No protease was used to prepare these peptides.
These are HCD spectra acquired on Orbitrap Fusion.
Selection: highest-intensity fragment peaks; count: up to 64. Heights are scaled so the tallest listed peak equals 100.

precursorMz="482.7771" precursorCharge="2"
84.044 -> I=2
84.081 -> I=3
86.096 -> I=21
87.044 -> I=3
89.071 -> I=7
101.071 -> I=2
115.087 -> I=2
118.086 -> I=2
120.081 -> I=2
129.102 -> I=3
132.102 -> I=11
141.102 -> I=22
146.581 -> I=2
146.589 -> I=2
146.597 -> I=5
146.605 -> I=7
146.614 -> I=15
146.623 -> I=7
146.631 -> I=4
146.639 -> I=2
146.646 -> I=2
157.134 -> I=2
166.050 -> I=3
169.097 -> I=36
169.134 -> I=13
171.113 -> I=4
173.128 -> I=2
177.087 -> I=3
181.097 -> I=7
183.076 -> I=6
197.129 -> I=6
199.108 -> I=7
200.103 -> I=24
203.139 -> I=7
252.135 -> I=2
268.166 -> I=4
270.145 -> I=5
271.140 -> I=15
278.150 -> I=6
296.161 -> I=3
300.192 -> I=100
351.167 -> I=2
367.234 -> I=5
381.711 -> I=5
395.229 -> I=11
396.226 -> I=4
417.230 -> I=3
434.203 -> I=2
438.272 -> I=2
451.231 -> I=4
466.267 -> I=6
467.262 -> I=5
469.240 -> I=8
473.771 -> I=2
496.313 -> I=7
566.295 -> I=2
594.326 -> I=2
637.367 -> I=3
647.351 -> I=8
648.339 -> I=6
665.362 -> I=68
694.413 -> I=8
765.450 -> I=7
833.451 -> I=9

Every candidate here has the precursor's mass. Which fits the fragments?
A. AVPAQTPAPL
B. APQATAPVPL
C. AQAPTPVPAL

C. How many b and y ions match? 7 for A, 5 for B and 12 for C.

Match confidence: near certain, 99%
Explained peaks:
m/z 84.044: immonium Q-NH3
m/z 86.096: immonium L/I
m/z 101.071: immonium Q
m/z 132.102: y1+
m/z 141.102: internal AP-CO
m/z 169.097: internal AP
m/z 169.134: internal PV-CO
m/z 171.113: internal PT-CO
m/z 181.097: internal PT-H2O
m/z 183.076: b2-NH3+
m/z 197.129: internal PV
m/z 199.108: internal PT
m/z 200.103: b2+
m/z 203.139: y2+
m/z 252.135: internal APT-H2O
m/z 268.166: internal VPA
m/z 270.145: internal APT
m/z 271.140: b3+
m/z 278.150: internal PTP-H2O
m/z 296.161: internal PTP
m/z 300.192: y3+
m/z 351.167: b4-NH3+
m/z 395.229: internal PTPV
m/z 451.231: b5-H2O+
m/z 469.240: b5+
m/z 473.771: p-H2O++
m/z 496.313: y5+
m/z 566.295: b6+
m/z 637.367: a7+
m/z 647.351: b7-H2O+
m/z 648.339: b7-NH3+
m/z 665.362: b7+
m/z 694.413: y7+
m/z 765.450: y8+
m/z 833.451: b9+